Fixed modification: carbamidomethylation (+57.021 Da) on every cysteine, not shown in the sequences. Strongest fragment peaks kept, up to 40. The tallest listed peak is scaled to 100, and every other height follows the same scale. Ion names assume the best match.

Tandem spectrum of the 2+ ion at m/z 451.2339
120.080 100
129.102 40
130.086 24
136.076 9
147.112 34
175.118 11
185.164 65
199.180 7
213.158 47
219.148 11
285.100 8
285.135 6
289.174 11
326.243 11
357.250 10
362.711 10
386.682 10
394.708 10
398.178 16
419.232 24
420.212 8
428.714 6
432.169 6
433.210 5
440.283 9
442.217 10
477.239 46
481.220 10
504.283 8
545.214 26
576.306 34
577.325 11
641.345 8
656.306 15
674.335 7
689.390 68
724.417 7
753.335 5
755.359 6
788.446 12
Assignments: {"y(1) +K": 147.112, "y(3) +PL": 357.250, "y(4) +M[Oxidation]": 504.283, "y(5) +H": 641.345, "y(6)^2 +F": 394.708, "b(3) +[Acetyl]-AFH": 398.178, "b(4) +M[Oxidation]": 545.214, "b(6) +PL": 755.359, "y(1)-H2O": 129.102, "y(1)-NH3": 130.086, "y(4)-CH4SO": 440.283, "y(6)-CH4SO^2": 362.711, "b(4)-CH4SO": 481.220, "p-CH4SO^2": 419.232, "int(FHM[Oxidation])": 432.169, "imm(F)": 120.080}
Sequence: [Acetyl]-AFHM[Oxidation]PLK [99%]
Modified residues: acetylation on the N-terminus and oxidation on M4 | Theoretical neutral mass: 900.4528 Da | Precursor error: +0.5 ppm | Matched intensity: 44% | Bond coverage: 5 of 6 | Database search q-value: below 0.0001 | Taxon: Caenorhabditis elegans | Neutral mass: 900.453 Da | Order taken from the database: P5-L6

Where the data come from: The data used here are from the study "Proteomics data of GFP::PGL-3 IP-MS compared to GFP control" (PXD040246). Sample origin: Caenorhabditis elegans. Conditions of this sample: material: embryos; treatment: heat stress (26 °C); extract: GFP-Trap immunoprecipitation. enzyme=trypsin. How were the spectra acquired? On Orbitrap Exploris 480, using HCD.